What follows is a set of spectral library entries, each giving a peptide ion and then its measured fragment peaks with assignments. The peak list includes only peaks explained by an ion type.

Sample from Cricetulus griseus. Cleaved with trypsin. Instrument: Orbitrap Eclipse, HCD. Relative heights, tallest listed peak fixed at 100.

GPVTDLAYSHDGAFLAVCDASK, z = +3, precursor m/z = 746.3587
(992.46 100) "y19++"; (693.32 51) "y7+"; (941.94 42) "y18++"; (201.12 40) "internal VT"; (884.42 37) "y17++"; (827.88 34) "y16++"; (254.15 32) "b3+"; (806.41 32) "y8+"
(1042.00 31) "y20++"; (1196.56 27) "y12+"; (792.36 27) "y15++"; (226.16 25) "a3+"; (953.47 25) "y9+"; (523.22 24) "y5+"; (622.29 23) "y6+"; (1081.53 22) "y11+"
(667.32 15) "y13++"; (229.12 15) "internal DL"; (1420.65 15) "y14+"; (710.83 13) "y14++"; (234.14 13) "y2+"; (305.18 13) "y3+"; (1284.58 12) "b13+"; (355.20 12) "b4+"
(173.13 12) "internal VT-CO"; (169.13 11) "internal PV-CO"; (1333.62 11) "y13+"; (470.23 11) "b5+"; (300.16 10) "internal DLA"; (197.13 9) "internal PV"; (727.35 9) "y21+++"
Match confidence: almost certain, 99%